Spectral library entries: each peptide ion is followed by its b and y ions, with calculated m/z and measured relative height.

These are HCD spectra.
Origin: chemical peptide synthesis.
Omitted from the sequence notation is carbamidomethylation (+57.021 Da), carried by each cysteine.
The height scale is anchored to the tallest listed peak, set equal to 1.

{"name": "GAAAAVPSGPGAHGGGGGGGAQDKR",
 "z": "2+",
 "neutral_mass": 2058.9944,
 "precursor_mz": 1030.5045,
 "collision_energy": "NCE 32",
 "mz_array": [175.119,200.103,271.140,303.214,342.177,441.246,689.832,718.343,810.385,859.919,895.438,930.957,959.465,1016.487,1044.522,1153.546,1378.657,1435.678,1522.711,1619.763,1757.795],
 "intensity_array": [0.12,0.11,0.24,0.44,0.63,0.19,0.06,0.13,1.00,0.06,0.06,0.05,0.04,0.20,0.07,0.11,0.08,0.07,0.06,0.78,0.06],
 "ann": ["y1","b3","b4","y2","b5","b6","y16^2+","y17^2+","y19^2+","y20^2+","y21^2+","y22^2+","y11","y12","b13","y13","y16","y17","y18","y19","b23"]}

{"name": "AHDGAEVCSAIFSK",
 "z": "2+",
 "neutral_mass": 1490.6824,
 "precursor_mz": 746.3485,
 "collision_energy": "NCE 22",
 "mz_array": [147.113,209.103,234.145,324.130,381.152,381.213,452.189,494.297,581.231,680.300,710.830,812.397,911.466,998.400,1040.508,1111.484,1168.567,1258.552,1283.594,1345.584],
 "intensity_array": [0.08,0.87,0.15,0.24,0.06,0.26,0.21,0.07,0.13,0.16,0.38,0.20,0.13,0.11,0.21,0.35,0.29,0.13,1.00,0.05],
 "ann": ["y1","b2","y2","b3","b4","y3","b5","y4","b6","b7","y13^2+","y7","y8","b10","y9","b11","y11","b12","y12","b13"]}

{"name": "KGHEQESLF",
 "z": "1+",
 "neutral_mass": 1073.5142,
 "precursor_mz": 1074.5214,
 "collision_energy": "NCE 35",
 "mz_array": [166.086,186.124,279.170,323.183,452.225,495.245,580.284,623.304,709.326,752.346,796.358,889.405,909.442,946.427],
 "intensity_array": [0.02,0.11,0.03,0.96,1.00,0.03,0.59,0.06,0.85,0.03,0.60,0.39,0.78,0.18],
 "ann": ["y1","b2","y2","b3","b4","y4","b5","y5","b6","y6","b7","y7","b8","y8"]}

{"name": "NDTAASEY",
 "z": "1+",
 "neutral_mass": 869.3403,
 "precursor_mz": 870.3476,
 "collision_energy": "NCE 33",
 "mz_array": [182.081,230.077,331.125,402.162,473.199,560.231],
 "intensity_array": [0.15,1.00,0.69,0.63,0.41,0.20],
 "ann": ["y1","b2","b3","b4","b5","b6"]}

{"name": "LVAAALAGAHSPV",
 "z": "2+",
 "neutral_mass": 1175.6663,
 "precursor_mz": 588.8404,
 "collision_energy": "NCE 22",
 "mz_array": [213.160,215.139,284.197,302.171,355.234,411.727,426.271,439.230,447.246,481.775,482.764,510.267,530.301,532.298,539.355,567.289,610.392,638.326,667.414,738.451,751.410,822.447,875.510,893.484,962.542,964.521,1063.589],
 "intensity_array": [1.00,0.31,0.44,0.18,0.34,0.03,0.41,0.11,0.01,0.03,0.19,0.08,0.04,0.03,0.33,0.61,0.25,0.48,0.04,0.03,0.30,0.24,0.07,0.15,0.10,0.51,0.02],
 "ann": ["b2","y2","b3","y3","b4","y9^2+","b5","y4","y10^2+","b11^2+","y11^2+","y5","b12^2+","y12^2+","b6","y6","b7","y7","b8","b9","y8","y9","b10","y10","b11","y11","y12"]}

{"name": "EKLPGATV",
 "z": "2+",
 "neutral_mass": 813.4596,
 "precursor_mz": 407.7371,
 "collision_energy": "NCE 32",
 "mz_array": [118.086,219.134,258.145,290.171,347.193,349.198,371.229,444.245,525.303,557.329,596.340,685.424,697.388],
 "intensity_array": [1.00,0.86,0.18,0.01,0.02,0.02,0.37,0.29,0.07,0.06,0.36,0.02,0.11],
 "ann": ["y1","y2","b2","y3","y4","b7^2+","b3","y5","b5","y6","b6","y7","b7"]}

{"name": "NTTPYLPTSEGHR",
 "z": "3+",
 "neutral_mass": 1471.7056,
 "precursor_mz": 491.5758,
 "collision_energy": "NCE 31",
 "mz_array": [175.119,216.098,293.141,312.178,317.146,343.664,369.199,392.191,448.733,498.242,578.791,585.274,629.315,686.322,783.374,896.458,1059.522],
 "intensity_array": [0.07,0.24,0.02,0.02,0.02,0.01,0.13,0.26,0.08,0.07,0.09,0.23,0.03,0.18,1.00,0.16,0.07],
 "ann": ["y1","b2","y5^2+","y2","b3","y6^2+","y3","y7^2+","y8^2+","y4","y10^2+","y5","y11^2+","y6","y7","y8","y9"]}

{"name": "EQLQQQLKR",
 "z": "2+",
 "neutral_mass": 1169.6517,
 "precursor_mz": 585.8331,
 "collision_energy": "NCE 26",
 "mz_array": [175.119,258.108,303.214,336.711,371.193,400.741,416.298,457.283,499.251,521.312,544.357,627.310,672.415,755.368,800.474,868.452,913.558,996.547],
 "intensity_array": [0.55,0.79,0.30,0.01,0.17,0.11,0.26,0.67,0.07,0.38,0.40,0.06,0.87,0.05,0.95,0.08,1.00,0.05],
 "ann": ["y1","b2","y2","y5^2+","b3","y6^2+","y3","y7^2+","b4","y8^2+","y4","b5","y5","b6","y6","b7","y7","b8"]}

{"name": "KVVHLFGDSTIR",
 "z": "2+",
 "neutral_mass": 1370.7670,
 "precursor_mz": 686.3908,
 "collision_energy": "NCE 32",
 "mz_array": [175.119,228.171,288.203,327.239,389.251,464.298,476.283,523.275,572.809,577.382,591.310,622.343,648.331,724.450,795.400,896.499,908.484,1045.542,1084.579,1144.611,1197.663,1243.679],
 "intensity_array": [0.17,0.06,0.05,0.15,0.02,0.19,0.38,0.53,0.30,0.18,0.04,0.10,0.33,0.05,1.00,0.07,0.86,0.65,0.03,0.23,0.02,0.06],
 "ann": ["y1","b2","y2","b3","y3","b4","y4","y9^2+","y10^2+","b5","y5","y11^2+","y6","b6","y7","b8","y8","y9","b10","y10","b11","y11"]}

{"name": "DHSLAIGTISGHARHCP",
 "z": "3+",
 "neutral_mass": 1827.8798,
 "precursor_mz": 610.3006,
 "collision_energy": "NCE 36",
 "mz_array": [116.071,253.093,276.101,340.125,453.209,517.751,524.246,568.275,596.786,640.298,653.328,688.846,788.904,834.379,921.411,1034.495,1192.564],
 "intensity_array": [0.33,1.00,0.16,0.21,0.11,0.08,0.21,0.09,0.09,0.19,0.12,0.10,0.16,0.17,0.48,0.12,0.21],
 "ann": ["y1","b2","y2","b3","b4","y9^2+","b5","y10^2+","y11^2+","y5","y12^2+","y13^2+","y15^2+","y7","y8","y9","y11"]}

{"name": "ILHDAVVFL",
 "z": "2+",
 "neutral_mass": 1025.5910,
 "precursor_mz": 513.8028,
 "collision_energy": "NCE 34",
 "mz_array": [132.102,279.170,364.234,479.261,550.298,649.367,748.435,895.504],
 "intensity_array": [0.52,0.96,0.18,0.19,0.57,1.00,0.49,0.05],
 "ann": ["y1","y2","b3","b4","b5","b6","b7","b8"]}

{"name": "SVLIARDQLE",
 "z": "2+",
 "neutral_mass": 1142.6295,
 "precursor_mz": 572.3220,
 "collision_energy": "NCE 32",
 "mz_array": [148.060,187.108,261.145,300.192,413.276,479.272,640.414,660.331,731.368,755.441,844.452,883.500,957.536,996.584],
 "intensity_array": [0.24,0.80,0.14,0.46,0.03,0.02,0.04,0.15,1.00,0.05,0.85,0.28,0.94,0.08],
 "ann": ["y1","b2","y2","b3","b4","y8^2+","b6","y5","y6","b7","y7","b8","y8","b9"]}

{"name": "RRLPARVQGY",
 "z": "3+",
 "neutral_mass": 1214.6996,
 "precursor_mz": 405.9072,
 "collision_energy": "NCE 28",
 "mz_array": [157.108,182.081,213.650,239.103,313.210,375.746,395.714,425.280,452.256,489.309,517.820,530.307,622.331,693.368,790.421,903.505],
 "intensity_array": [0.50,1.00,0.28,0.68,0.12,0.16,0.12,0.40,0.06,0.08,0.16,0.08,0.06,0.10,0.76,0.14],
 "ann": ["b2^2+","y1","b3^2+","y2","b2","b6^2+","y7^2+","b7^2+","y8^2+","b8^2+","b9^2+","y9^2+","y5","y6","y7","y8"]}